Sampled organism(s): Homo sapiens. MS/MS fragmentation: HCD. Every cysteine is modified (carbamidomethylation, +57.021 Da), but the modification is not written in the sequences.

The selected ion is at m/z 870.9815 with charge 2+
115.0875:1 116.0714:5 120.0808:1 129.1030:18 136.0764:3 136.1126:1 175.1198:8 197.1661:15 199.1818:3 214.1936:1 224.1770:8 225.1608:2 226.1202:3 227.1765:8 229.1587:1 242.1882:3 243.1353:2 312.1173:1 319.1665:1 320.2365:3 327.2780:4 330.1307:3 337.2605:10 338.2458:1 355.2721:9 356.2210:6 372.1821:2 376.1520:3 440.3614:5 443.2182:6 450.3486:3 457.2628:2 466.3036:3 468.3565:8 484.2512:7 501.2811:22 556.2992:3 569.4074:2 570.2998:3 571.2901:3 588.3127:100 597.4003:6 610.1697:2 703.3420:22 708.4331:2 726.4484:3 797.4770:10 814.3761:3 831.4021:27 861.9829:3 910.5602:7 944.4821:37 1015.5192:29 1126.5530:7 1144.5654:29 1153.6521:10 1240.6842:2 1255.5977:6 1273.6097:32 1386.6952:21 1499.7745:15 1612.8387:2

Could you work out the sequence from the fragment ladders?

Precursor (2+) at m/z 870.9815: neutral mass 1739.948 Da.

From the C-terminus, the y series, with water plus one proton (19.018) as its origin:
y1 175.1198: +156.1020 = R
y? 501.2811: +326.1613 = a stretch that the mass alone does not identify
y? 588.3127: +87.0316 = S
y? 703.3420: +115.0293 = D
y? 831.4021: +128.0601 = Q
y? 944.4821: +113.0800 = L/I
y? 1015.5192: +71.0371 = A
y? 1144.5654: +129.0462 = E
y? 1273.6097: +129.0443 = E
y? 1386.6952: +113.0855 = L/I
y? 1499.7745: +113.0793 = L/I
Remaining mass between the last y ion and MH+: 241.18 = a gap consistent with K + L/I

b-ion ladder, read starting at the N-terminus, from a single proton (1.007):
b2 242.1882: +241.1809 = a gap consistent with K + L/I
b3 355.2721: +113.0839 = L/I
b4 468.3565: +113.0844 = L/I
b5 597.4003: +129.0438 = E
b6 726.4484: +129.0481 = E
b7 797.4770: +71.0286 = A
b8 910.5602: +113.0832 = L/I
b10 1153.6521: +243.0919 = a gap consistent with D + Q, or E + N, or G + W
b11 1240.6842: +87.0321 = S

That gives [gap 241.1809]LLEEALQDS[gap 326.1613]R; these steps do not settle the rest. Mass does not tell L from I, so L stands for either.

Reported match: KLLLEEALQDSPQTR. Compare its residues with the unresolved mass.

Gap 241.1809 -> KL (241.179)
Gap 326.1613 -> PQT (326.159)
Calculated mass 1739.942 Da; observed 1739.948 Da.

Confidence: secure
What each peak is: y_1 175.1198, LL-CO internal 199.1818, a_2 214.1936, b_2-H2O 224.1770, b_2-NH3 225.1608, PQ internal 226.1202, LL internal 227.1765, b_2 242.1882, LE internal 243.1353, a_3 327.2780, EEA internal 330.1307, b_3-H2O 337.2605, b_3-NH3 338.2458, b_3 355.2721, LLE internal 356.2210, a_4 440.3614, LEEA internal 443.2182, b_4-H2O 450.3486, b_4 468.3565, y_4-NH3 484.2512, y_4 501.2811, a_5 569.4074, y_5-H2O 570.2998, y_5-NH3 571.2901, y_5 588.3127, b_5 597.4003, y_6 703.3420, b_6-H2O 708.4331, b_6 726.4484, b_7 797.4770, y_7-NH3 814.3761, y_7 831.4021, precursor-H2O²⁺ 861.9829, b_8 910.5602, y_8 944.4821, y_9 1015.5192, y_10-H2O 1126.5530, y_10 1144.5654, b_10 1153.6521, b_11 1240.6842, y_11-H2O 1255.5977, y_11 1273.6097, y_12 1386.6952, y_13 1499.7745